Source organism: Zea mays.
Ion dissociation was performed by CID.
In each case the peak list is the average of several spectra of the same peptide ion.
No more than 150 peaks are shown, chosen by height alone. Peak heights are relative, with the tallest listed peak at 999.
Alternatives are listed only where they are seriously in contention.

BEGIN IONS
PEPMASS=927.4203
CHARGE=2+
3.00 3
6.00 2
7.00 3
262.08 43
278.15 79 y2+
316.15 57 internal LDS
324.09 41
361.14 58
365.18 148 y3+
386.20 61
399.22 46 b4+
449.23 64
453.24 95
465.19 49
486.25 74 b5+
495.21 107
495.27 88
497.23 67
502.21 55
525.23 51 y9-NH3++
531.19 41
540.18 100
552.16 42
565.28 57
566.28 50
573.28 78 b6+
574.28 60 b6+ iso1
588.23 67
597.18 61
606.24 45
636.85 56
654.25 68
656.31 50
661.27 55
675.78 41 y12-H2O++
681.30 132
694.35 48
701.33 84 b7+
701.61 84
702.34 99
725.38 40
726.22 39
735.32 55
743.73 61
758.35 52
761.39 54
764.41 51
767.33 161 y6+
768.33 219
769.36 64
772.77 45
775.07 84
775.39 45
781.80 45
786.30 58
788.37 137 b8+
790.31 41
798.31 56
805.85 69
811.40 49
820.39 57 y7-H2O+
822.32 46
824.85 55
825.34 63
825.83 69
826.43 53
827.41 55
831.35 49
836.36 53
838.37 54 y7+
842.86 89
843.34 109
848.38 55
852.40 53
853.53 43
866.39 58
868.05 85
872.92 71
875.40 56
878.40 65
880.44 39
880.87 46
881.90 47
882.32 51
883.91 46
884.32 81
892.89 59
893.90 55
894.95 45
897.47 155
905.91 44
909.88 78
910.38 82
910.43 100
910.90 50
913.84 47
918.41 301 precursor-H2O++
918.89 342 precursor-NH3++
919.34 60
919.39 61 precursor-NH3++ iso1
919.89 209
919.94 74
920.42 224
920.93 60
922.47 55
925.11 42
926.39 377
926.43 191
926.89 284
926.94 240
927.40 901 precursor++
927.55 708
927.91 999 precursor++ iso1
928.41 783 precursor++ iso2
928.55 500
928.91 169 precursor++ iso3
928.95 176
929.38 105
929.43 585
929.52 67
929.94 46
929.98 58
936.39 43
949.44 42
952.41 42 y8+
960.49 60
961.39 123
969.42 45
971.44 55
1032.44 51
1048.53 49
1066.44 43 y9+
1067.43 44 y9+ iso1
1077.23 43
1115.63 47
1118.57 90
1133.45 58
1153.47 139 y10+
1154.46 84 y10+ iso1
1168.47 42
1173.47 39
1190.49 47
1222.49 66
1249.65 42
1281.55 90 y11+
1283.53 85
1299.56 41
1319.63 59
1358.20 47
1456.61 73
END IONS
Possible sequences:
* AVLDSSQSNNASWESMK | 99%
PTMs: none
Chemical formula: C76H120N22O30S
Bond coverage: 10 of 16
Order taken from the database: A1-D4, S12-E14, M16-K17